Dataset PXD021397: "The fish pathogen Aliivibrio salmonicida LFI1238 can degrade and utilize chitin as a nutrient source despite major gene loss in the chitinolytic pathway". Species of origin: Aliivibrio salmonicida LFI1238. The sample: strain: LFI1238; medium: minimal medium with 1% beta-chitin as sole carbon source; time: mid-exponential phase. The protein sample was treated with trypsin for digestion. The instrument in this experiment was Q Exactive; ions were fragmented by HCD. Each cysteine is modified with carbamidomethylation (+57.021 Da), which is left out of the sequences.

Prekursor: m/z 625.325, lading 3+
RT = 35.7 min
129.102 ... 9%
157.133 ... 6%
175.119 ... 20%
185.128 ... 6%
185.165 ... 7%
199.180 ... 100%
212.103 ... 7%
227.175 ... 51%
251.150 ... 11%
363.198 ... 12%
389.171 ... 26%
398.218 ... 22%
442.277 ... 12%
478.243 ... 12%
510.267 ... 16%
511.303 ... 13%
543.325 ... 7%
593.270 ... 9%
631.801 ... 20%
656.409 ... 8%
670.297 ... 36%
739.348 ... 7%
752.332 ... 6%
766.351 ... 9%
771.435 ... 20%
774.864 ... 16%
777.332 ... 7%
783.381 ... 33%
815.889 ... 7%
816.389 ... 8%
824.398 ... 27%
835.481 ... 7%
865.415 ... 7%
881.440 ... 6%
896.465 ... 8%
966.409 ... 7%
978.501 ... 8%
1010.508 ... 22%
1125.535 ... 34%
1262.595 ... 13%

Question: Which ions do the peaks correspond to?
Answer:
y1 +R: 175.119
y3 +ST: 363.198
y4 +F: 510.267
y5 +C: 670.297
y6 +L: 783.381
y7 +I: 896.465
y8 +N: 1010.508
y9 +D: 1125.535
y10 +H: 1262.595
y10(2+): 631.801
y12(2+) +NT: 739.348
y13(2+) +A: 774.864
y14(2+) +V: 824.398
b2 +LL: 227.175
b9: 978.501
y6-17: 766.351
y14-17(2+): 815.889
a2: 199.180
y14-17(2+)+i: 816.389

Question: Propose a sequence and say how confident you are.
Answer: LLVANTHDNILCFSTR
Certainty: confident, 99%
Could also be: none in contention
Likely interfering peptide: MKVEITGNNIDITPGIR, 3+, precursor 624.34. Ions: y4 442.277, y5 543.325, y6 656.409, y7 771.435